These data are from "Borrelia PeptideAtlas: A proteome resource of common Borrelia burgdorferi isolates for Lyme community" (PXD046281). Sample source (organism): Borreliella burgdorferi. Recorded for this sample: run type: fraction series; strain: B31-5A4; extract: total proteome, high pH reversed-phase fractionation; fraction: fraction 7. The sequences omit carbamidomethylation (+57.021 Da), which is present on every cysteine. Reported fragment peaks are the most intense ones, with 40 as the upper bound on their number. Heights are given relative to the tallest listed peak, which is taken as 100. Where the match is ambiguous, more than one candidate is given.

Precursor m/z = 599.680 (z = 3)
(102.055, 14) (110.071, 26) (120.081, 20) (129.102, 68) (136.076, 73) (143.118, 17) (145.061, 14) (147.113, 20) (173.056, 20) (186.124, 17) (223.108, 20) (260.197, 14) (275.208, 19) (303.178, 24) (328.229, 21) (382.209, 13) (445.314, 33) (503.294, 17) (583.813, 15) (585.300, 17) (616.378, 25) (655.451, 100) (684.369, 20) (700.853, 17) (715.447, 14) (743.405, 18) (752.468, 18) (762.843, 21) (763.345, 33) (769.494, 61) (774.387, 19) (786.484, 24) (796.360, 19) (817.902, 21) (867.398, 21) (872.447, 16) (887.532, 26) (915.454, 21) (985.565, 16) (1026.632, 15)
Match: [Acetyl]-EGLKNVSSGINPIGIKK at M+1
Confidence in the match: 0.45
Also possible: [Acetyl]-EGLKN[Deamidated]VSSGINPIGIKK 0.40
Precursor neutral mass: 1796.018 Da (M+1 peak)
Fragment annotation, assuming the first:
(102.055, 14) [imm. E] (110.071, 26) [?] (120.081, 20) [?] (129.102, 68) [y1-H2O] (136.076, 73) [?] (143.118, 17) [?] (145.061, 14) [?] (147.113, 20) [y1] (173.056, 20) [?] (186.124, 17) [?] (223.108, 20) [?] (260.197, 14) [?] (275.208, 19) [y2] (303.178, 24) [?] (328.229, 21) [y6^2] (382.209, 13) [internal GINP] (445.314, 33) [y4] (503.294, 17) [?] (583.813, 15) [?] (585.300, 17) [?] (616.378, 25) [?] (655.451, 100) [y6] (684.369, 20) [?] (700.853, 17) [?] (715.447, 14) [?] (743.405, 18) [?] (752.468, 18) [y7-NH3] (762.843, 21) [?] (763.345, 33) [?] (769.494, 61) [y7] (774.387, 19) [?] (786.484, 24) [?] (796.360, 19) [?] (817.902, 21) [?] (867.398, 21) [?] (872.447, 16) [?] (887.532, 26) [?] (915.454, 21) [?] (985.565, 16) [?] (1026.632, 15) [y10]